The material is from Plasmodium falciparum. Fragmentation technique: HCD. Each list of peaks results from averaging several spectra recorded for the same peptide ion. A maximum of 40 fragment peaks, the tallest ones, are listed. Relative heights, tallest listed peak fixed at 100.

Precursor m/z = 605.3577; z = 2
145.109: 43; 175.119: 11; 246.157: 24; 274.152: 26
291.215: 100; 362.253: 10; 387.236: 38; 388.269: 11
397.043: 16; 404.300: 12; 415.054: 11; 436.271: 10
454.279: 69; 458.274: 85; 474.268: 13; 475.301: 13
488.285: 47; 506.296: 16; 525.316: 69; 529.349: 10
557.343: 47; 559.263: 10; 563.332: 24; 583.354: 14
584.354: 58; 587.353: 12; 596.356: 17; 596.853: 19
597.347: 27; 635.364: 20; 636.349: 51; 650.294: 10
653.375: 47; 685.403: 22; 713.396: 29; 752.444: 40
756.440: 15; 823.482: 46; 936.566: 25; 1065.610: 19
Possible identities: {"[+144.1021]-EIAVQAYK[+144.1021]": "almost certain"}
Chemical formula: C50[13C]6H92N12[15N]2O15; Calculated mass: 1208.7009 Da; Matched intensity: 72%; Bond coverage: 7 of 7
Annotation: whole tag at 145.109, a1 at 246.157, b1 at 274.152, y1 at 291.215, b2 at 387.236, y2-H2O at 436.271, y2 at 454.279, b3 at 458.274, y3 at 525.316, a4 at 529.349, b4 at 557.343, precursor-H2O^2+ at 596.356, precursor-H2O^2+ iso1 at 596.853, precursor-H2O^2+ iso2 at 597.347, y4-H2O at 635.364, y4-NH3 at 636.349, y4 at 653.375, b5 at 685.403, y5 at 752.444, b6 at 756.440, y6 at 823.482, y7 at 936.566